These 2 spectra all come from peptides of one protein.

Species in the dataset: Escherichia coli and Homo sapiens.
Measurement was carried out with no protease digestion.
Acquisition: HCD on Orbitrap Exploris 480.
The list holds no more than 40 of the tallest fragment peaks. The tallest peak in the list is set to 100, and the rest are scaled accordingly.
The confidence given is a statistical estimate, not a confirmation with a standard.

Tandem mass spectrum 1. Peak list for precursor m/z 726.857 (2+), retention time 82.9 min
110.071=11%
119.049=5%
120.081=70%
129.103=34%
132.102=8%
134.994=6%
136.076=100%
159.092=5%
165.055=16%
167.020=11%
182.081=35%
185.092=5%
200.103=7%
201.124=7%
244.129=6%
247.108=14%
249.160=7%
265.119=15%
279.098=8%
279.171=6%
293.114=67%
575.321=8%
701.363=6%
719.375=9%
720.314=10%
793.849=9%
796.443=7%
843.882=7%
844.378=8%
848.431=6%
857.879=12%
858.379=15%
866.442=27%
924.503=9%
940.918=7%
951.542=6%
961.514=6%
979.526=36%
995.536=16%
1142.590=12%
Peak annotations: 120.081 F immonium | 136.076 Y immonium | 182.081 y1 | 244.129 b2 | 293.114 y2-H2O | 575.321 b5 | 701.363 b7-H2O | 719.375 b7 | 848.431 b8-H2O | 866.442 b8 | 961.514 b9-H2O | 979.526 b9 | 1142.590 b10
Ranking:
  KDAFLGSFLYEY (prob. 99%)

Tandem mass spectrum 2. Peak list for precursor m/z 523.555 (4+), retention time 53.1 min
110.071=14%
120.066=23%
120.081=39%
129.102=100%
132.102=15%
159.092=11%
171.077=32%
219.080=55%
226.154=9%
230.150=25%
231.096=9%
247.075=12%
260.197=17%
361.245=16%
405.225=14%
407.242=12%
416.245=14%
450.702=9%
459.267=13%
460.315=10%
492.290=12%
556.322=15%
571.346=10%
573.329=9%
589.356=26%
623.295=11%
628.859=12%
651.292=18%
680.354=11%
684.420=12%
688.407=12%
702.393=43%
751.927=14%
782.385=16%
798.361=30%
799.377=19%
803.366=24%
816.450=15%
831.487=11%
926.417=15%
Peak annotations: 120.081 F immonium | 132.102 y1 | 260.197 y2 | 361.245 y3 | 407.242 b7-H2O++ | 416.245 b7++ | 460.315 y4 | 556.322 b5 | 571.346 y5-H2O | 573.329 y10-H2O++ | 589.356 y5 | 628.859 b11++ | 684.420 b6 | 702.393 b12++ | 751.927 b13++ | 816.450 b14++ | 831.487 b7
Ranking:
  ARLSQKFPKAEFVEVTKL (prob. 99%)

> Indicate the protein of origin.
Albumin (ALB, P02769, Bos taurus).

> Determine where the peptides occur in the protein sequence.
ARLSQKFPKAEFVEVTKL (240-257), KDAFLGSFLYEY (346-357).

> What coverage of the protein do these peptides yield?
30 of its 607 residues (5%).